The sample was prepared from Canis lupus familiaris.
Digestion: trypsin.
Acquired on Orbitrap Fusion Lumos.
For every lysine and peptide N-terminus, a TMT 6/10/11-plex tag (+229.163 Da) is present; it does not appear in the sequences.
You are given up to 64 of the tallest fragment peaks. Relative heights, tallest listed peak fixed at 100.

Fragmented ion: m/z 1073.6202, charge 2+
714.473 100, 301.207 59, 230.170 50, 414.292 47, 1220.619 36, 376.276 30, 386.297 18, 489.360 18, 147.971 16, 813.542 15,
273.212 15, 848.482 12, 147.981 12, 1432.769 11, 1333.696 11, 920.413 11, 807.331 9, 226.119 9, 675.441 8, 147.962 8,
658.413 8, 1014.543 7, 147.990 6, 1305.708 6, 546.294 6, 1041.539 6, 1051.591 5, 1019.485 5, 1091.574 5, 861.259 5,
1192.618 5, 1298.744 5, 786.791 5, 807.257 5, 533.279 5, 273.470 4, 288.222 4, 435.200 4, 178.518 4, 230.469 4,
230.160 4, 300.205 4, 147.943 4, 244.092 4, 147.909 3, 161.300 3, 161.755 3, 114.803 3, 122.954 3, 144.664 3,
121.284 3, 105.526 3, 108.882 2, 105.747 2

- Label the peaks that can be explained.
  376.276 -> y1; 489.360 -> y2; 714.473 -> y4; 813.542 -> y5; 1298.744 -> y9; 301.207 -> b1; 414.292 -> b2; 658.413 -> b4; 848.482 -> b5; 1091.574 -> b7; 1220.619 -> b8; 1333.696 -> b9; 1432.769 -> b10; 273.212 -> a1; 386.297 -> a2; 1192.618 -> a8; 1305.708 -> a9; 226.119 -> internal PQ; 244.092 -> internal NE; 435.200 -> internal PFW[Trp->Kynurenin]; 807.331 -> internal PFW[Trp->Kynurenin]NEE; 230.170 -> cleaved tag

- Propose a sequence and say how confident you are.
  ALPFW[Trp->Kynurenin]NEEIVPQIK
Reliability: 90%